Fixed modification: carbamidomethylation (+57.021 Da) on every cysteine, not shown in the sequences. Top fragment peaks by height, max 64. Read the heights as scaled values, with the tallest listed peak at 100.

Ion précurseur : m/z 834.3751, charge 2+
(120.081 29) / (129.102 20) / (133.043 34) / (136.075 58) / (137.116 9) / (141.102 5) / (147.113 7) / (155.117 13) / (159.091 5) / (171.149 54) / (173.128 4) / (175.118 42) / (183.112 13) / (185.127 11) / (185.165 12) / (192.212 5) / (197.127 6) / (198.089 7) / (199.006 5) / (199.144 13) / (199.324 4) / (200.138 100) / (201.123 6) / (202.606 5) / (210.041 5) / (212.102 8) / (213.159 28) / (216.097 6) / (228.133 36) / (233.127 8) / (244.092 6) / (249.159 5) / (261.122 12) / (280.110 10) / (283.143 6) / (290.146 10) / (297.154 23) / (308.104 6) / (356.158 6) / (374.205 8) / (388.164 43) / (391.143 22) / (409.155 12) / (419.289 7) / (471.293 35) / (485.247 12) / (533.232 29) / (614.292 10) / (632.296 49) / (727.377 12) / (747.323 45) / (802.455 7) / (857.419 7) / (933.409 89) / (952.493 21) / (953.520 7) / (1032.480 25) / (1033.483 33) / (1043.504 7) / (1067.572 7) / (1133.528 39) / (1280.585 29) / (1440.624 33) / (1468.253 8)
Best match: NICFTVWDVGGQ[Deamidated]DR
Certainty: 99%
Not ruled out: -
Theoretical neutral mass: 1666.7410 Da | Explained intensity: 59% | Taxon: Homo sapiens | Measured neutral mass: 1666.736 Da
Identified fragments: 200.138 -> a2; 933.409 -> y8; 632.296 -> y6; 747.323 -> y7; 388.164 -> b3; 175.118 -> y1; 1133.528 -> y10; 228.133 -> b2; 133.043 -> Imm-C(cam); 1440.624 -> y12; 1280.585 -> y11; 120.081 -> Imm-F; 533.232 -> y5; 1032.480 -> y9; 391.143 -> CFT-H2O internal; 183.112 -> TV-H2O internal; 409.155 -> CFT internal; 614.292 -> y6-H2O; 280.110 -> CF-CO internal; 290.146 -> y2; 244.092 -> GGQ[Deamidated] internal; 201.123 -> TV internal; 308.104 -> CF internal; 159.091 -> Imm-W; 173.128 -> TV-CO internal

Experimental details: Sample organism: Homo sapiens. The sample: material: ectopic endometriotic stromal cells; method: SILAC spike-in standard, Q Exactive LC-MS/MS. Proteolysis: trypsin. Fragmentation type: HCD.